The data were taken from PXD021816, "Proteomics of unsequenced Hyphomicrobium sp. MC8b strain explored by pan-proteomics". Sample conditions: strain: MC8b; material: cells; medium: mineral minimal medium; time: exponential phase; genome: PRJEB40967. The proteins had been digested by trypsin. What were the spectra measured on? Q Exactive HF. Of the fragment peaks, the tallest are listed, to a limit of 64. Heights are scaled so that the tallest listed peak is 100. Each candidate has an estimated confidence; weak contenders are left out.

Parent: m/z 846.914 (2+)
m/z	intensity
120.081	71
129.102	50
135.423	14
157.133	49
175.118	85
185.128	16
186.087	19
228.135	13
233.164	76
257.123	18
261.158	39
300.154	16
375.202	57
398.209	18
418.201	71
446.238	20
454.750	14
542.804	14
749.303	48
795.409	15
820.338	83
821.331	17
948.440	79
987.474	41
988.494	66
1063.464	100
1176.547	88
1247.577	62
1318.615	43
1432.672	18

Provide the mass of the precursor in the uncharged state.
Subtract 1.00728 from the m/z and multiply the result by 2: 1691.813 Da.

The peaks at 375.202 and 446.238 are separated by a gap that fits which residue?
The step is 71.036; alanine (A) has residue mass 71.037 and matches it.

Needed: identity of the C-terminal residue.
The residue is arginine (R).

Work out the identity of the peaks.
175.118 → y1 +R
418.201 → y3 +NE
749.303 → y6 +SED
820.338 → y7 +A
948.440 → y8 +K
1063.464 → y9 +D
1176.547 → y10 +L
1247.577 → y11 +A
1318.615 → y12 +A
1432.672 → y13 +N
261.158 → b2 +FL
375.202 → b3 +N
446.238 → b4 +A
233.164 → a2
157.133 → internal AL-CO
185.128 → internal AL
186.087 → internal NA
228.135 → internal LN
257.123 → internal NAA
300.154 → internal ALD
120.081 → imm F

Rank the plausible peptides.
FLNAALDKASEDNER (prob. 0.99)

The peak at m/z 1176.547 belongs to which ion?
The ion y10 accounts for m/z 1176.547: the last 10 residues (LDKASEDNER), charge 1+.

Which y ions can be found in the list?
y1, y3, y6, y7, y8, y9, y10, y11, y12 and y13.